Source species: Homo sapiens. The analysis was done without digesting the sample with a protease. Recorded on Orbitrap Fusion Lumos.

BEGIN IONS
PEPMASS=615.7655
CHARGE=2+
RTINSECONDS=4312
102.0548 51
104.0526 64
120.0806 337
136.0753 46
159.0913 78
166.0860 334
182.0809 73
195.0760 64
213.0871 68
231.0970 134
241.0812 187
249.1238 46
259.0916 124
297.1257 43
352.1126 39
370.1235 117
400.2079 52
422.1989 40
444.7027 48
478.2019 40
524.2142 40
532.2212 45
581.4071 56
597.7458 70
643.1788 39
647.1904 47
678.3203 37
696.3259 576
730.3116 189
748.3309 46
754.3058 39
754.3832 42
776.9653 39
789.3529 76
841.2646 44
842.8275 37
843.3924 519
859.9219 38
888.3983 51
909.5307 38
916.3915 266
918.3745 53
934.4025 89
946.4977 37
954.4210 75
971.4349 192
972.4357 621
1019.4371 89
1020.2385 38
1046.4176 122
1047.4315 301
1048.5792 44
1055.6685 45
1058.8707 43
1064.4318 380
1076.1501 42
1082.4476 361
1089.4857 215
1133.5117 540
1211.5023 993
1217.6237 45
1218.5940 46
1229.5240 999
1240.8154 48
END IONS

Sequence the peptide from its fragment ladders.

The precursor's neutral mass is 1229.516 Da, given m/z 615.7655 and charge 2+.

y series (read from the C-terminus; start 19.018, water plus a proton):
y1 166.0860: +147.0682 = F
y2 297.1257: +131.0397 = M
y(n) 696.3259: +399.2002 = residues left unassigned
y(n) 843.3924: +147.0665 = F
y(n) 972.4357: +129.0433 = E
Remaining mass between the last y ion and MH+: 258.09 = perhaps E + E

b-ion ladder, read starting at the N-terminus, from a single proton (1.007):
b2 259.0916: +258.0843 = perhaps E + E
b(n) 748.3309: +489.2393 = residues left unassigned
b(n) 934.4025: +186.0716 = W
How far from the last b ion to MH+ minus water? 278.11 = a gap that fits F + M (order open)

Across the two ladders, b 748.3309 to the complement of y 696.3259: 213.13 = a gap that fits G + R, or N + V (order open)

What the steps support is <258.0843>EF<213.13>WMF; they leave the rest open.

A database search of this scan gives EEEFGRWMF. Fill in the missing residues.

- EE: calculated 258.085, observed 258.0843
- GR: calculated 213.123, observed 213.13
The whole peptide comes to 1229.518 Da, against 1229.516 measured.

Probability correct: 99%
Fragment matches: y(1) 166.0860; y(2) 297.1257; y(5) 696.3259; y(6) 843.3924; y(6)++ 422.1989; y(7) 972.4357; b(2) 259.0916; b(6) 748.3309; b(7) 934.4025; y(7)-H2O 954.4210; b(2)-H2O 241.0812; b(3)-H2O 370.1235; b(6)-H2O 730.3116; b(7)-H2O 916.3915; b(8)-H2O 1047.4315; b(8)-H2O++ 524.2142; a(1) 102.0548; a(2) 231.0970; GRW internal 400.2079; imm(M) 104.0526; imm(F) 120.0806; imm(W) 159.0913